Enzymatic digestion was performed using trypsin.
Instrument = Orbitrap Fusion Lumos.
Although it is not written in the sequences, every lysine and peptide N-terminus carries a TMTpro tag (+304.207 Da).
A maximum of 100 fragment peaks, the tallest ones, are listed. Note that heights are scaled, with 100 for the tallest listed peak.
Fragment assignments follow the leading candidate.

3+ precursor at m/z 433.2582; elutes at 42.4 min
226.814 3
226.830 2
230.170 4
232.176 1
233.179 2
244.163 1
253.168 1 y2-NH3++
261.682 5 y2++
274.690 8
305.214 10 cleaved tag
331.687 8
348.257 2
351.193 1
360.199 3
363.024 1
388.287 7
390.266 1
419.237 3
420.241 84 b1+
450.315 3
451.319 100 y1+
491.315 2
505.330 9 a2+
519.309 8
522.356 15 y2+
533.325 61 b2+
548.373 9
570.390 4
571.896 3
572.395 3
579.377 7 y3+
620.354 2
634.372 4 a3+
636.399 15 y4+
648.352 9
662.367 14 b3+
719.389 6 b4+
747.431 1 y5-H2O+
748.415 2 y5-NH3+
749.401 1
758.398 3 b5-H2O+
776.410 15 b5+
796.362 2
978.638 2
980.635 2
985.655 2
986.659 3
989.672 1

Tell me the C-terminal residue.
It is lysine (K).

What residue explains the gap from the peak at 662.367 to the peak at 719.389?
The residue mass of glycine (G) is 57.021, which matches the gap of 57.022.

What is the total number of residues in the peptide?
7 residues in total.

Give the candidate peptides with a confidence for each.
DIEGGAK 99%

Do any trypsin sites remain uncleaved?
No missed cleavages.

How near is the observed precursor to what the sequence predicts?
Error -0.5 ppm vs. calculated m/z 433.2584.

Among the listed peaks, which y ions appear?
y1, y2, y3 and y4.

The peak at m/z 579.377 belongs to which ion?
At m/z 579.377: y3+, corresponding to the last 3 residues (GAK), charge 1+.